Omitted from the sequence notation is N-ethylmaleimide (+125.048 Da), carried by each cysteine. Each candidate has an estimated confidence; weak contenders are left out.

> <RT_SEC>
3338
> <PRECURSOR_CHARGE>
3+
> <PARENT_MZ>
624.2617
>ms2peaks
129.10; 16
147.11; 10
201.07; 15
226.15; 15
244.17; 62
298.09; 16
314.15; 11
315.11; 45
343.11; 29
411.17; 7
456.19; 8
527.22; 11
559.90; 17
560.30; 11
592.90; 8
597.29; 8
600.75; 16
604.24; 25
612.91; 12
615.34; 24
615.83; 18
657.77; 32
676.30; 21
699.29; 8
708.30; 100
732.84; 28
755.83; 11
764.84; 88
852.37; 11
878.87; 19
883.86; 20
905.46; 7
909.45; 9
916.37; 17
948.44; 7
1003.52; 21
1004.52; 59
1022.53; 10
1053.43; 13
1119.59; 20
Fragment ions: y1 147.11 | y5 597.29 | y8 916.37 | y9 1053.43 | y9 2+ 527.22 | y10 2+ 600.75 | y11 2+ 657.77 | y12 2+ 708.30 | y13 2+ 764.84 | y14 2+ 878.87 | b2 343.11 | b3 456.19 | y1-H2O 129.10 | y8-CH4SO 852.37 | y12-CH4SO 2+ 676.30 | y12-H2O 2+ 699.29 | y13-CH4SO 2+ 732.84 | y13-H2O 2+ 755.83 | a2 315.11
Best match: NCLTNFHGM[Oxidation]DFTSDK
Confidence in the match: high, 99%
Lower-ranked matches: none
Chemical formula: C79H115N21O28S2 | Mass error: -1.6 ppm | Backbone bonds with an ion: 9 of 14 | Taxon: Rhodotorula toruloides | Order not shown by the fragments: G8-D10, F11-D14

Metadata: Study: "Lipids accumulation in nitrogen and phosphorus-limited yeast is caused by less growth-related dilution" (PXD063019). Species in the dataset: Yarrowia lipolytica and Rhodotorula toruloides. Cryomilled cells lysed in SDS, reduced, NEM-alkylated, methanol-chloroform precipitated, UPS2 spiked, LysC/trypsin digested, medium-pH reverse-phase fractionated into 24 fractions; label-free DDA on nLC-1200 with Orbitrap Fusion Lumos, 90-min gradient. Sample conditions: strain: IFO0880; material: cells; method: label-free data-dependent acquisition, Orbitrap Fusion Lumos. Digestion protease: trypsin. Precursors were fragmented using HCD.